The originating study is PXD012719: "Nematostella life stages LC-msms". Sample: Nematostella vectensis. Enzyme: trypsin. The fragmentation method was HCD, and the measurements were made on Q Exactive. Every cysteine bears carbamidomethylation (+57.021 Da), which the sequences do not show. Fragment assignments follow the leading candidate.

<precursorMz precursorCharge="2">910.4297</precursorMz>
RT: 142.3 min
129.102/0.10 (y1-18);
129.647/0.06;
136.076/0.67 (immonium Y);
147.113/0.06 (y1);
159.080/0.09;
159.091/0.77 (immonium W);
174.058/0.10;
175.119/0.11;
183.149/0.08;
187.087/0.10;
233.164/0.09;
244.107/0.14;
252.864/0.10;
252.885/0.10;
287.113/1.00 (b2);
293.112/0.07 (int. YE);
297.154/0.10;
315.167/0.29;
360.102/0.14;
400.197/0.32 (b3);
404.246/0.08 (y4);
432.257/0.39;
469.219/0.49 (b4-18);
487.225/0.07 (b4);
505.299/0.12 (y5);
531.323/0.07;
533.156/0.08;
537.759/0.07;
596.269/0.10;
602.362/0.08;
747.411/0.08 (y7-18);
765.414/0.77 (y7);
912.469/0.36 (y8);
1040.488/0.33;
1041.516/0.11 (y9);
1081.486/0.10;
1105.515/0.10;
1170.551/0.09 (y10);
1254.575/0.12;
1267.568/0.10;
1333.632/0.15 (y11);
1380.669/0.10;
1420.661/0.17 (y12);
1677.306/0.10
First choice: [Carbamyl]-GWLSYEEFPYTGLSK
Certainty: 85%
Lower-ranked matches: none of these - 15%
PTMs: carbamylation on the N-terminus
Molecular formula: C86H118N18O26
Bonds covered: 10 of 14
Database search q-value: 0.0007
From protein: alkaline phosphatase (NEMVEDRAFT_v1g162264, A7RSL3)
Protein positions: 89-103
Organism: Nematostella vectensis
Observed mass: 1818.845 Da